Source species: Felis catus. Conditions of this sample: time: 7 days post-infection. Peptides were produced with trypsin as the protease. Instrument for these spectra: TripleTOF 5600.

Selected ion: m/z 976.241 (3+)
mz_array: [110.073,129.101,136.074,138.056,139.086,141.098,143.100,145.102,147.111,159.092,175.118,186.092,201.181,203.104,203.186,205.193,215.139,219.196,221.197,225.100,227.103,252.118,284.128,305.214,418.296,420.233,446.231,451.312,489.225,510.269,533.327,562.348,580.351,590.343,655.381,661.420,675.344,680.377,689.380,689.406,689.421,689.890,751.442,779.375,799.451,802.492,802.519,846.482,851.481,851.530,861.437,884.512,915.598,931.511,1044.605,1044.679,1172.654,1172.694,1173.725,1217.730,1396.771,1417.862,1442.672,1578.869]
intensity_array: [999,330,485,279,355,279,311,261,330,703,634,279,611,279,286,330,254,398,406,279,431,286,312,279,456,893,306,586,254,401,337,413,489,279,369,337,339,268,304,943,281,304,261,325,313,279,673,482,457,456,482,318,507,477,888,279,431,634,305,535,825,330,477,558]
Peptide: (itraq8)-DLGVLLEQHSISLGPLVTAVEK(itraq8) (0.99)
Molecular formula: C118[13C]14H224N32[15N]2O39
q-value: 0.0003
Species: Felis catus
Residues the ladder does not order: S12-L13, G14-V17, T18-V20
Assigned peaks: [(110.073, "H immonium"), (305.214, "whole tag"), (420.233, "b1"), (451.312, "y1"), (533.327, "b2"), (562.348, "a3"), (580.351, "y2"), (590.343, "b3"), (655.381, "b9++"), (661.420, "y3-H2O"), (689.421, "b4"), (689.890, "b10-H2O++"), (802.492, "b5"), (846.482, "b13-H2O++"), (851.530, "y5"), (915.598, "b6"), (1044.605, "b7"), (1172.694, "b8"), (1217.730, "y9"), (1396.771, "b10"), (1417.862, "y11"), (1578.869, "b12-H2O")]